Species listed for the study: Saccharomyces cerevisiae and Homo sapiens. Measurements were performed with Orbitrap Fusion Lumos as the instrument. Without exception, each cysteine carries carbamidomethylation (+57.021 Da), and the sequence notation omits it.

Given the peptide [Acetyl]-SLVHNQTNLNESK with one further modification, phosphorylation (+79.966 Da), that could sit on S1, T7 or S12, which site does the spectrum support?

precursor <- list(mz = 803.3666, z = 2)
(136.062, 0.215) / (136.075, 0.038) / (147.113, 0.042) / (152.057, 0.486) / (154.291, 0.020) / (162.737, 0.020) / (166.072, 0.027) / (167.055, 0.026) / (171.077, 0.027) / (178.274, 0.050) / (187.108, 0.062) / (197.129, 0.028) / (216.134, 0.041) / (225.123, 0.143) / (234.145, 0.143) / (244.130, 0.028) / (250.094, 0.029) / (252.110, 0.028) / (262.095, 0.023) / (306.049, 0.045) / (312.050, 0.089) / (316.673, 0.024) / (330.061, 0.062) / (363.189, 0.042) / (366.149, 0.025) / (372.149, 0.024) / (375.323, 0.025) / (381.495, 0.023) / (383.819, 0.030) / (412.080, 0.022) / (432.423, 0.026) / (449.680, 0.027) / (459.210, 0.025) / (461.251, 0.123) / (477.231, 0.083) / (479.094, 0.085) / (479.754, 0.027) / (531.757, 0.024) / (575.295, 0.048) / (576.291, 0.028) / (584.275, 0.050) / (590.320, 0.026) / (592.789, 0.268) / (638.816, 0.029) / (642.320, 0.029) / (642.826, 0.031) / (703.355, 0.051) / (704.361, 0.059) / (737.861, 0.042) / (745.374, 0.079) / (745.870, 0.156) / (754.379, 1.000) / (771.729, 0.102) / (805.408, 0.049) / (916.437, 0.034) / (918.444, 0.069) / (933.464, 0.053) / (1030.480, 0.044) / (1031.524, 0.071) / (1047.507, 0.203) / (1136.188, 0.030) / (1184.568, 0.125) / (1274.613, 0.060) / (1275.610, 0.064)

It is S1, and not T7, that fits y10²⁺ at 592.789, y9 at 1047.507 and y10 at 1184.568. Judged by y2 at 234.145, y10²⁺ at 592.789 and y9 at 1047.507, the fit is to S1 and not to S12. The modification lies on S1, hence [Acetyl]-S[Phospho]LVHNQTNLNESK.

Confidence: very strong
Peak annotations:
147.113,y1
216.134,y2-H2O
225.123,b2-H3PO4
234.145,y2
252.110,int(HN)
363.189,y3
461.251,b4-H3PO4
477.231,y4
575.295,b5-H3PO4
576.291,b5-H3PO4 isotope
584.275,y10-NH3²⁺
590.320,y5
592.789,y10²⁺
642.320,y11²⁺
642.826,y11²⁺ isotope
703.355,b6-H3PO4
704.361,y6
754.379,prec-H3PO4²⁺
805.408,y7
916.437,y8-NH3
918.444,b8-H3PO4
933.464,y8
1030.480,y9-NH3
1031.524,b9-H3PO4
1047.507,y9
1184.568,y10
1274.613,b11-H3PO4
1275.610,b11-H3PO4 isotope